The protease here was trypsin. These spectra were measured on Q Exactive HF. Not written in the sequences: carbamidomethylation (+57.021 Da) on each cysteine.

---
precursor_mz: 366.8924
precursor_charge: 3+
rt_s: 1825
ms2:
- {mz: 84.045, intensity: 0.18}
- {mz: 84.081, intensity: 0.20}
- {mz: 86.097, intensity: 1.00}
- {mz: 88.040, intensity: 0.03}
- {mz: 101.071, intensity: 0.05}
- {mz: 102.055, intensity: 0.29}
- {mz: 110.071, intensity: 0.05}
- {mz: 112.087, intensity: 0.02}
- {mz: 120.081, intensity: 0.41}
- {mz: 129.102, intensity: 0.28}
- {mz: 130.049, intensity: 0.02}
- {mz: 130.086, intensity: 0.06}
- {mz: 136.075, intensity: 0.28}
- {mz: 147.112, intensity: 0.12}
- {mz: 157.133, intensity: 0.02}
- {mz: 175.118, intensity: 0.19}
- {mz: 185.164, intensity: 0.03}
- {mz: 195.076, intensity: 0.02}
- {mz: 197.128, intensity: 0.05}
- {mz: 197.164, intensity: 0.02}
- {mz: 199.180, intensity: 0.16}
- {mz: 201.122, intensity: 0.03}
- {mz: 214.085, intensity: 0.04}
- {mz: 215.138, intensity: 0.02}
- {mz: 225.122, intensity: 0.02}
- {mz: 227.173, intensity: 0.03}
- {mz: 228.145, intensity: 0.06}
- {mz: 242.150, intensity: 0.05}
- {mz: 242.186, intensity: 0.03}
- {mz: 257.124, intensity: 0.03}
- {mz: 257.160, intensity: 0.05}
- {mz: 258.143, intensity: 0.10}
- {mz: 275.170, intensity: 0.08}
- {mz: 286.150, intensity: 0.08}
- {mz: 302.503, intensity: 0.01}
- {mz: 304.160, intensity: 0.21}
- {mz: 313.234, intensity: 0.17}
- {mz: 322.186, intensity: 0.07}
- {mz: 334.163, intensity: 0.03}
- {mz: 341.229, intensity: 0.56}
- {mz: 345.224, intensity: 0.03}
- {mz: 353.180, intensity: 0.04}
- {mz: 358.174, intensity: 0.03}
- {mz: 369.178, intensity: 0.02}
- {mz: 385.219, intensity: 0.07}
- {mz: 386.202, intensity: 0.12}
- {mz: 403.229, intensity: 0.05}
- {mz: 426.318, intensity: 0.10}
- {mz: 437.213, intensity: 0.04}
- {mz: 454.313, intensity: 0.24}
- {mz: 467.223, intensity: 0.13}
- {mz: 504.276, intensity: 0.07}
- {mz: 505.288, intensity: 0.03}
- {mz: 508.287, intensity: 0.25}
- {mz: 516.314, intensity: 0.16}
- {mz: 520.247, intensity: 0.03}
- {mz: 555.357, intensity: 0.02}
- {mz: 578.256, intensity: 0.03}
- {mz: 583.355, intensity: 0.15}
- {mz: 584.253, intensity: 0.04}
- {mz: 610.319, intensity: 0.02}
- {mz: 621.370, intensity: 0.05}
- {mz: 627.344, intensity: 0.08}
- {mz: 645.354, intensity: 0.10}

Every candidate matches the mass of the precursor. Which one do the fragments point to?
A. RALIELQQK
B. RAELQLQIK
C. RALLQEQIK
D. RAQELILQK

A; RALIELQQK. Matching the b and y ions to the spectrum gives 9 for A, 2 for B, 5 for C and 3 for D.

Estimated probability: 99%
Interpreted peaks:
mz,ion
84.045,immonium E-H2O
84.081,immonium K-NH3
86.097,immonium L/I
101.071,immonium Q
102.055,immonium E
112.087,immonium R-NH3
129.102,y1-H2O+
130.086,y1-NH3+
147.112,y1+
199.180,internal LI-CO
227.173,internal LI
228.145,b2+
242.150,internal LQ
257.124,internal QQ
257.160,y2-H2O+
258.143,y2-NH3+
275.170,y2+
313.234,a3+
341.229,b3+
385.219,y3-H2O+
386.202,y3-NH3+
403.229,y3+
426.318,a4+
454.313,b4+
516.314,y4+
555.357,a5+
583.355,b5+
627.344,y5-H2O+
645.354,y5+